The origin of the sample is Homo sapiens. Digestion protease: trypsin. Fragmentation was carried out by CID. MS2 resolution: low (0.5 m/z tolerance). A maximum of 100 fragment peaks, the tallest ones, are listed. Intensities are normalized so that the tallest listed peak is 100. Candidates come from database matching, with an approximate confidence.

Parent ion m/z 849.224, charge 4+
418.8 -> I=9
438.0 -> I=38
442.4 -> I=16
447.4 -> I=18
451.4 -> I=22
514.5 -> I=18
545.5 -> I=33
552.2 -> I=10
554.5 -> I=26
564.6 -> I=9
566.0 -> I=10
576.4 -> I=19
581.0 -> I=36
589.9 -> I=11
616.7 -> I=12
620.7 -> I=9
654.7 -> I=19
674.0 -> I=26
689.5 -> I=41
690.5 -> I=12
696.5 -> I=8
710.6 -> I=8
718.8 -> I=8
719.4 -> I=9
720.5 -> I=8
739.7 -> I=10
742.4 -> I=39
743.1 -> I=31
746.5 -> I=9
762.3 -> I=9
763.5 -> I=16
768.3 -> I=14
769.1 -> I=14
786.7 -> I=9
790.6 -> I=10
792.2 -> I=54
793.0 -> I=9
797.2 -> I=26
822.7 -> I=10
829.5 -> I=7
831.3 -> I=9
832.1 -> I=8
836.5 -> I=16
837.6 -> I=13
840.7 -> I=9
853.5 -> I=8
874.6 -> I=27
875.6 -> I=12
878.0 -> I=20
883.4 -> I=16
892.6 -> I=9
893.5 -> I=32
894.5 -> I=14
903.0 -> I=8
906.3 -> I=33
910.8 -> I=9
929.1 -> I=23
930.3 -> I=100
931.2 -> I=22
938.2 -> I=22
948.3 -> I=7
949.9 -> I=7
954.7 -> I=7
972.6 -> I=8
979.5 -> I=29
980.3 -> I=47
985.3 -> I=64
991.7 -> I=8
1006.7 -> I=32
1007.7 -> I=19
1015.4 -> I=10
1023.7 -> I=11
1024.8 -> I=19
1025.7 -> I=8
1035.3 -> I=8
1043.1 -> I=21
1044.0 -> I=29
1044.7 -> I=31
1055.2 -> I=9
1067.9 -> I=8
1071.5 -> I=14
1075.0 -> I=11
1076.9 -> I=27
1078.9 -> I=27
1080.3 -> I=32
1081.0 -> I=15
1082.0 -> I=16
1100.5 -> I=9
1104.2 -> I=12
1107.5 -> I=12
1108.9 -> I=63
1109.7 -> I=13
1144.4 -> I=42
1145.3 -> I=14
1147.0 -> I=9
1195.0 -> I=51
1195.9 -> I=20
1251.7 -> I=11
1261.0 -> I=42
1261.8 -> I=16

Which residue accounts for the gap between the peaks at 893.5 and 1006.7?
The distance between the peaks is 113.2, which fits the residue mass of leucine or isoleucine (L/I), 113.1.

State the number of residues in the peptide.
The peptide is 25 residues long.

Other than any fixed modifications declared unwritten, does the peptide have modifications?
Yes, the peptide bears a TMTpro tag on the N-terminus and a TMTpro tag on K21.

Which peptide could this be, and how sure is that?
(+304.21)-AAELFGLTAEEVYLVHDELDK(+304.21)PLGR [99%]

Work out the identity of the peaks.
438.0: y5 2+ | 442.4: y4 | 447.4: b2 | 576.4: b3 | 689.5: b4 | 690.5: b4 isotope | 696.5: y15 3+ | 742.4: y10 2+ | 792.2: y11 2+ | 836.5: b5 | 874.6: y5 | 875.6: y5 isotope | 893.5: b6 | 894.5: b6 isotope | 906.3: b14 2+ | 930.3: y13 2+ | 972.6: y6-NH3 | 985.3: b21 3+ | 1006.7: b7 | 1007.7: b7 isotope | 1024.8: b16 2+ | 1108.9: y16 2+ | 1144.4: y17 2+ | 1195.0: y18 2+ | 1261.0: b20 2+

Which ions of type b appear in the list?
b2, b3, b4, b5, b6, b7, b14, b16, b20 and b21.

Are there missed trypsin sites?
Missed sites: 0.

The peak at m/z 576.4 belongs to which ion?
m/z: 576.4 | Ion: b3 | Description: the first 3 residues (AAE), charge 1+

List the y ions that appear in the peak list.
y4, y5, y10, y11, y13, y15, y16, y17 and y18.